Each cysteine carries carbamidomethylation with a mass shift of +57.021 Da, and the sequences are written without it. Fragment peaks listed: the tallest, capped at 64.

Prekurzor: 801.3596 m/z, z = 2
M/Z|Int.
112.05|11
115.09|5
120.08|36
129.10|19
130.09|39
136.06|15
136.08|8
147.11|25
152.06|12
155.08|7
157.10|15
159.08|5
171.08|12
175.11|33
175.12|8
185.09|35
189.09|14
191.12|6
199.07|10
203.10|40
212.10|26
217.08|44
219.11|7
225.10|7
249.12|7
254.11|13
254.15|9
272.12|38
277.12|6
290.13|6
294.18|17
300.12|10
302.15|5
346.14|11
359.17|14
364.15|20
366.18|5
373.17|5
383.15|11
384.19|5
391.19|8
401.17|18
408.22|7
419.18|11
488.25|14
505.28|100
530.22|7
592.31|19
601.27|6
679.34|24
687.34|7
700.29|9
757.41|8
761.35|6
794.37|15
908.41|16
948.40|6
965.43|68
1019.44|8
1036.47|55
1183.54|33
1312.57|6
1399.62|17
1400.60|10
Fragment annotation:
m/z 147.11: y_1 +K
m/z 294.18: y_2 +F
m/z 408.22: y_3 +N
m/z 505.28: y_4 +P
m/z 592.31: y_5 +S
m/z 679.34: y_6 +S
m/z 794.37: y_7 +D
m/z 908.41: y_8 +N
m/z 965.43: y_9 +G
m/z 1036.47: y_10 +A
m/z 1183.54: y_11 +F
m/z 1312.57: y_12 +E
m/z 1399.62: y_13 +S
m/z 203.10: b_2 +TT
m/z 290.13: b_3 +S
m/z 419.18: b_4 +E
m/z 129.10: y_1-H2O
m/z 130.09: y_1-NH3
m/z 488.25: y_4-NH3
m/z 948.40: y_9-NH3
m/z 1019.44: y_10-NH3
m/z 185.09: b_2-H2O
m/z 272.12: b_3-H2O
m/z 401.17: b_4-H2O
m/z 175.11: a_2
m/z 171.08: int. TS-H2O
m/z 189.09: int. TS
m/z 191.12: int. FA-CO
m/z 199.07: int. SE-H2O
m/z 212.10: int. PN
m/z 217.08: int. SE
m/z 219.11: int. FA
m/z 249.12: int. EF-CO
m/z 277.12: int. EF
m/z 346.14: int. SEF-H2O
m/z 359.17: int. PNF
m/z 364.15: int. SEF
m/z 120.08: imm F
Leading candidate: TTSEFAGNDSSPNFK (confidence 99%)
Molecular formula: C68H100N18O27; Precursor mass error: +2.6 ppm; Matched intensity: 80%; Cleavages seen: 13 of 14; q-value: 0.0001; Protein: Golgin-84 (golg-5, P90970); Residues the ladder does not order: none

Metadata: The study's record names Caenorhabditis elegans and Homo sapiens. Proteins were cut into peptides with trypsin. For these measurements the instrument was Q Exactive HF and fragmentation was done by HCD.